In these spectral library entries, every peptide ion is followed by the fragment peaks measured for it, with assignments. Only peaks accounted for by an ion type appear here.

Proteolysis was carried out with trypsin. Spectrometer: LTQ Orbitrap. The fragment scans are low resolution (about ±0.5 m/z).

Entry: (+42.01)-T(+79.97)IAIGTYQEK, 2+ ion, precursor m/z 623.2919
```text
909.45  14 "y8"
891.52  1 "y8-H2O"
842.14  2 "b7"
838.45  25 "y7"
824.40  2 "b7-H2O"
820.47  3 "y7-H2O"
725.39  89 "y6"
707.43  5 "y6-H2O"
679.16  16 "b6"
668.36  6 "y5"
614.30  100 "p-H2O++"
567.30  17 "y4"
511.82  2 "y9++"
493.06  10 "a4"
480.25  4 "b5-H3PO4"
423.27  12 "b4-H3PO4"
408.10  33 "b3"
404.32  4 "y3"
310.22  9 "b3-H3PO4"
276.24  2 "y2"
239.21  6 "b2-H3PO4"
```
Reliability: 0.99